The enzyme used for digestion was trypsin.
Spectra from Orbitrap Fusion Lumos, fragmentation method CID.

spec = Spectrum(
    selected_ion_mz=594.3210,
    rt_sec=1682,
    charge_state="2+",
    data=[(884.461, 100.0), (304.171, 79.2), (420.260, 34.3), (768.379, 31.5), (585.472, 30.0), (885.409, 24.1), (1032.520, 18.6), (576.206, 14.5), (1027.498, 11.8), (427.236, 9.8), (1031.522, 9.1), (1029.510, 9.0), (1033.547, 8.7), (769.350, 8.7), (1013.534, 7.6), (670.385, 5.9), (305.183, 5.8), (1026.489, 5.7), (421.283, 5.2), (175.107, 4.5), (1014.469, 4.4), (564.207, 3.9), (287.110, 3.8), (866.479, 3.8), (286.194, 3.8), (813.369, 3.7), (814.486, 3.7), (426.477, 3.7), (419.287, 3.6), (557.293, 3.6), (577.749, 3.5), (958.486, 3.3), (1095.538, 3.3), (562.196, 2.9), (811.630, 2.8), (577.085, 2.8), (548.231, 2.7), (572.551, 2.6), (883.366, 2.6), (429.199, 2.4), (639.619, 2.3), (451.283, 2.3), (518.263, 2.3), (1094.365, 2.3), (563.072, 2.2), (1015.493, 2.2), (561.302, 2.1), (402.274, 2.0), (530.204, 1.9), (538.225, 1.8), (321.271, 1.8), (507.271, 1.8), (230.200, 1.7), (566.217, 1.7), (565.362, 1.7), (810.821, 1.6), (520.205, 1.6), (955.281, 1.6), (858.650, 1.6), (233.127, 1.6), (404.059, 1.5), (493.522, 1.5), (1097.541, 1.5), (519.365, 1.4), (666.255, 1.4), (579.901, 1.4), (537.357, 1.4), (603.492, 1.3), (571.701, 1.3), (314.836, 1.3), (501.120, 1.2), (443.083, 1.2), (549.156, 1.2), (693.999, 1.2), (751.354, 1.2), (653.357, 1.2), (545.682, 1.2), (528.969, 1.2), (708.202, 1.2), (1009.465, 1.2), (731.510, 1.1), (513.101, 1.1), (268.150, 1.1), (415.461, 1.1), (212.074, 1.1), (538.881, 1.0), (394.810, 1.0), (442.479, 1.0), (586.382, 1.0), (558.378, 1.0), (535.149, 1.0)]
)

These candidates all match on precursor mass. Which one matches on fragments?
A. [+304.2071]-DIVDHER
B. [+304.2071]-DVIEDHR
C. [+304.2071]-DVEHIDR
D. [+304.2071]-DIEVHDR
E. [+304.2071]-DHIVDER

Answer: E ([+304.2071]-DHIVDER). How many b and y ions match? 5 for A, 3 for B, 3 for C, 3 for D and 8 for E.

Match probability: 95%
Fragment ions: 304.171 -> y2, 420.260 -> b1, 507.271 -> b6^2, 518.263 -> y4, 557.293 -> b2, 670.385 -> b3, 751.354 -> y6-NH3, 768.379 -> y6, 866.479 -> b5-H2O, 884.461 -> b5, 1013.534 -> b6